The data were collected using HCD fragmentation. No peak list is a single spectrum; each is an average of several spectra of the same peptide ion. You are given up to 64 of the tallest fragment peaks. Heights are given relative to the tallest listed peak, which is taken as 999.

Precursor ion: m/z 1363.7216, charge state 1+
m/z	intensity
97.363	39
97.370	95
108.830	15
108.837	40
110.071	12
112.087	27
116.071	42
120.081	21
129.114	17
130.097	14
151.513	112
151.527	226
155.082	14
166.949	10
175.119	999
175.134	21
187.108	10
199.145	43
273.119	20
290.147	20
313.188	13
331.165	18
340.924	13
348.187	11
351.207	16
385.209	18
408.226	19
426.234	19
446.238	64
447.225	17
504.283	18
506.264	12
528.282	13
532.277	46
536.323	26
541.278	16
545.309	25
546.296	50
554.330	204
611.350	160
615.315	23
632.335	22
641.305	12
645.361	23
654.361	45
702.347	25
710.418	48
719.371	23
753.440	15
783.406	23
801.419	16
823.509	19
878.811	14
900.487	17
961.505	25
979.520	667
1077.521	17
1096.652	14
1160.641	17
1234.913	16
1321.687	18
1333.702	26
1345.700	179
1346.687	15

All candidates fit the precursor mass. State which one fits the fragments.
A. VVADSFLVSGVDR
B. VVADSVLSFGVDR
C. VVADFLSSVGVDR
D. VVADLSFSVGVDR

Selected: C, VVADFLSSVGVDR. b and y ion matches: 7 for A, 6 for B, 11 for C and 8 for D.

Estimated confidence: very high, 99%
Peak annotations: 112.087 = imm. R-NH3, 120.081 = imm. F, 129.114 = imm. R, 175.119 = y1+, 187.108 = SV internal, 199.145 = b2+, 290.147 = y2+, 331.165 = SSVG internal, 348.187 = FLS internal, 385.209 = b4+, 446.238 = y4+, 447.225 = ADFL internal, 504.283 = a5+, 532.277 = b5+, 545.309 = y5+, 615.315 = y6-NH3+, 632.335 = y6+, 645.361 = b6+, 702.347 = y7-NH3+, 719.371 = y7+, 801.419 = b8-H2O+, 900.487 = b9-H2O+, 961.505 = y9-H2O+, 979.520 = y9+, 1077.521 = y10-NH3+, 1345.700 = precursor-H2O+, 1346.687 = precursor-NH3+